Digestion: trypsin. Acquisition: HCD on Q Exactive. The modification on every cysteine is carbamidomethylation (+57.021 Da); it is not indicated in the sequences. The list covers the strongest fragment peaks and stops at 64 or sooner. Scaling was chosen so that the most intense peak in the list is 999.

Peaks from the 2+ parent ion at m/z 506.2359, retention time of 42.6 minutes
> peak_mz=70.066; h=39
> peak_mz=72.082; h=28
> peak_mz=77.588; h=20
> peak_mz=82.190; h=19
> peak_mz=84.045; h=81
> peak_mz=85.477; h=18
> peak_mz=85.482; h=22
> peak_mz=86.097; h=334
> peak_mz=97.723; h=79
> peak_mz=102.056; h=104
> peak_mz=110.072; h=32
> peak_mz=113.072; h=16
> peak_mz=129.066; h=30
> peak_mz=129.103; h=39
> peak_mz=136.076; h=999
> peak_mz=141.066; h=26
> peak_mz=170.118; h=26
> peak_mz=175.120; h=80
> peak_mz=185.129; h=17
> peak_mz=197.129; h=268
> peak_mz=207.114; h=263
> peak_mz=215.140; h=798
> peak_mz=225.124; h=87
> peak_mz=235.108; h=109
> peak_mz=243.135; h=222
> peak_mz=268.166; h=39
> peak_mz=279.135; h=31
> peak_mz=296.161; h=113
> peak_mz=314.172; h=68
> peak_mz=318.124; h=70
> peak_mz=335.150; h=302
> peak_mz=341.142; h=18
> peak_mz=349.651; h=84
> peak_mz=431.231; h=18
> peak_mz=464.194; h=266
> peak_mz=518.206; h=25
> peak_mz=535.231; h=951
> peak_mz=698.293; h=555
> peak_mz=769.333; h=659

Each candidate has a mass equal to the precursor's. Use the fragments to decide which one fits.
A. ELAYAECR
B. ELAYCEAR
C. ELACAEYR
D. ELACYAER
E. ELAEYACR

Choice A (ELAYAECR). Per candidate, the matched b and y ions number 9 for A, 7 for B, 6 for C, 6 for D and 7 for E.

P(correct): 0.99
Peak identities: 84.05 [imm(E-18)], 86.10 [imm(L/I)], 102.06 [a1], 136.08 [imm(Y)], 175.12 [y1], 185.13 [int. LA], 207.11 [int. AY-28], 215.14 [a2], 225.12 [b2-18], 235.11 [int. AY], 243.14 [b2], 296.16 [b3-18], 314.17 [b3], 318.12 [y2-17], 335.15 [y2], 349.65 [y5^2], 464.19 [y3], 518.21 [y4-17], 535.23 [y4], 698.29 [y5], 769.33 [y6]